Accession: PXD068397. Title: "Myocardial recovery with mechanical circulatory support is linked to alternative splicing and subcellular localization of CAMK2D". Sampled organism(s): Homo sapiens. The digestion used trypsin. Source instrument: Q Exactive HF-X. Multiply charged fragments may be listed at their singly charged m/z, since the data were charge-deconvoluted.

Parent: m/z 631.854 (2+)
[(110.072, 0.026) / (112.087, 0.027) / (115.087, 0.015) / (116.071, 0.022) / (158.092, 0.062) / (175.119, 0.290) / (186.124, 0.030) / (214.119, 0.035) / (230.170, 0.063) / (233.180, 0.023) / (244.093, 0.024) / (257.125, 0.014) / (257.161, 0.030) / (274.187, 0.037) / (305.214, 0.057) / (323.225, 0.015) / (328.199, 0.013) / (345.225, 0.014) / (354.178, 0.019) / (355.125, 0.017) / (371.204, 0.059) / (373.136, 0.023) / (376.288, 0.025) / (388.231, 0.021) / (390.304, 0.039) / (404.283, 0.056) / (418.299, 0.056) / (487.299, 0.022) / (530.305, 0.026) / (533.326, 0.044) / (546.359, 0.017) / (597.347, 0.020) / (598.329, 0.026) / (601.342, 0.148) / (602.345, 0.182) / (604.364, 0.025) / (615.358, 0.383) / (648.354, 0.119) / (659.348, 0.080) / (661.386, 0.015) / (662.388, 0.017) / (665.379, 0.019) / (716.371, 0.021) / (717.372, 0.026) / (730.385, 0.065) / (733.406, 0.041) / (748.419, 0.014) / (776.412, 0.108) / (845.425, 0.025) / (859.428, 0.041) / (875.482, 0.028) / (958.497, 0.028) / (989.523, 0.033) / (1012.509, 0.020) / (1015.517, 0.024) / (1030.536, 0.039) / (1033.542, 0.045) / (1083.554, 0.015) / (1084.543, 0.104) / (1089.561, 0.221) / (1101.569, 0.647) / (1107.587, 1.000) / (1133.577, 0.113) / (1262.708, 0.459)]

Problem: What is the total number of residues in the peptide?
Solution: 8 residues in total.

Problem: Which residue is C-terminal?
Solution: Arginine [R].

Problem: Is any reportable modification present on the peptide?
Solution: Yes, this peptide has a TMTpro tag on the N-terminus.

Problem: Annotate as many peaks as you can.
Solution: y1 +R = 175.119 | y2 +V = 274.187 | y3 +N = 388.231 | y4 +V = 487.299 | y5 +Q = 615.358 | y6 +D = 730.385 | y7 +E = 859.428 | b1 +(+304.21)-V = 404.283 | b2 +E = 533.326 | b3 +D = 648.354 | b4 +Q = 776.412 | b5 +V = 875.482 | b6 +N = 989.523 | y1-NH3 = 158.092 | y2-NH3 = 257.161 | y3-NH3 = 371.204 | y5-NH3 = 598.329 | a1 = 376.288 | a4 = 748.419 | precursor = 1262.708 | internal-EDQ-H2O = 355.125 | internal-EDQ = 373.136 | R-NH3 immonium = 112.087 | whole tag = 305.214

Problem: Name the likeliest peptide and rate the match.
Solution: (+304.21)-VEDQVNVR, 99%